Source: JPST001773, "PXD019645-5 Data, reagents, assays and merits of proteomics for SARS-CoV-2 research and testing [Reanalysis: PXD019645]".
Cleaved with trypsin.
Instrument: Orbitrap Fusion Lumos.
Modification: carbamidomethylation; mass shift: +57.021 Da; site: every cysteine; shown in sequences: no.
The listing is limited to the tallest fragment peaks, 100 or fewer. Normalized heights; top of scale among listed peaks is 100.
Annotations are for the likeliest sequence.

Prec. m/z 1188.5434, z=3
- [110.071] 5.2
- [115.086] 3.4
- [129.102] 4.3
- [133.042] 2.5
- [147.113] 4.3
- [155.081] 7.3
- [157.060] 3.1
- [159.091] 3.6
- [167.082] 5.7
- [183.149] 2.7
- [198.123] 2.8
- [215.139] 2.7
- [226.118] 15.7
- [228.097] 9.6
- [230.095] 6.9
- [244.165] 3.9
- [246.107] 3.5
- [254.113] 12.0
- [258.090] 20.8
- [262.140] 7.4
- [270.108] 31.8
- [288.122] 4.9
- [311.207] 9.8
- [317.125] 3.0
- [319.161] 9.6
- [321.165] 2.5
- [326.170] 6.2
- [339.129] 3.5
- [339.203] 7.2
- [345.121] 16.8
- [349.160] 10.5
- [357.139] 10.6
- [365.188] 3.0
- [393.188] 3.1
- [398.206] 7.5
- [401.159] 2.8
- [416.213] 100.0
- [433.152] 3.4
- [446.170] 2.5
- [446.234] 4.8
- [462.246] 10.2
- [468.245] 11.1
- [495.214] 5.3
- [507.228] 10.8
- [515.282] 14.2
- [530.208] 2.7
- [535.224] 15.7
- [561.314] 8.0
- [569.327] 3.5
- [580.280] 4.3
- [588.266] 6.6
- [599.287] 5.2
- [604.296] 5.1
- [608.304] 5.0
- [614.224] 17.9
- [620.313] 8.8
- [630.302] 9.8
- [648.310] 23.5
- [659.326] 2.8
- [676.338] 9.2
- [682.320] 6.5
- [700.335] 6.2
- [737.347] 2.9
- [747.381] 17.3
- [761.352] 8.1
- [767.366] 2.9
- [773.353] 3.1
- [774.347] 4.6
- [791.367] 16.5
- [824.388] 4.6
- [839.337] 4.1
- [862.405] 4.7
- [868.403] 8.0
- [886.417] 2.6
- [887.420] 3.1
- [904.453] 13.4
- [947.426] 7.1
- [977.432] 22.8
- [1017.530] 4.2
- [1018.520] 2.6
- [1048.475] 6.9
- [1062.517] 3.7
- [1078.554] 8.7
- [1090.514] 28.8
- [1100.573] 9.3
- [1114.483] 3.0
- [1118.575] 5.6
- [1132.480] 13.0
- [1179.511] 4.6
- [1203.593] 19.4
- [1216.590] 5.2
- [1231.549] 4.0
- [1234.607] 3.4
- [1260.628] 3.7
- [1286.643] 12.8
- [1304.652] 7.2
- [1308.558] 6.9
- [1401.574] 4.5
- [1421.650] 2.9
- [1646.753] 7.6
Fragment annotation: 147.11 = y1, 262.14 = y2, 319.16 = y3, 416.21 = y4, 515.28 = y5, 761.35 = y7, 947.43 = y8, 1048.48 = y9, 1179.51 = y10, 1308.56 = y11, 1421.65 = y12, 1646.75 = y15, 535.22 = b5, 648.31 = b6, 747.38 = b7, 862.41 = b8, 977.43 = b9, 1090.51 = b10, 1203.59 = b11, 1304.65 = b12, 129.10 = y1-H2O, 398.21 = y4-H2O, 365.19 = b7-H2O 2+, 1286.64 = b12-H2O, 507.23 = a5, 620.31 = a6, 1062.52 = a10, 155.08 = internal PG, 215.14 = internal LT, 226.12 = internal PGA, 230.10 = internal PC-CO, 258.09 = internal PC, 270.11 = internal PGD, 339.20 = internal PGAI, 345.12 = internal PCS, 349.16 = internal PNH, 357.14 = internal SPGD, 433.15 = internal WMD, 446.17 = internal TPCS, 462.25 = internal PNHL, 468.25 = internal PGAIE, 561.31 = internal PNHLV, 599.29 = internal PGAIEM, 614.22 = internal PCSPGD, 676.34 = internal PNHLVD, 110.07 = imm(H), 133.04 = imm(C(cam)), 159.09 = imm(W)
Proposed peptide: ADPNHLVDDLLTPCSPGDPGAIEMTWMDVPGDK
Confidence: very strong, 99%
Could also be: none close
Modified residues: only the fixed ones | Theoretical neutral mass: 3562.6055 Da | Precursor mass error: +0.8 ppm | Intensity explained: 68% | Bond coverage: 20 of 32 | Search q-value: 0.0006 | Neutral mass: 3562.608 Da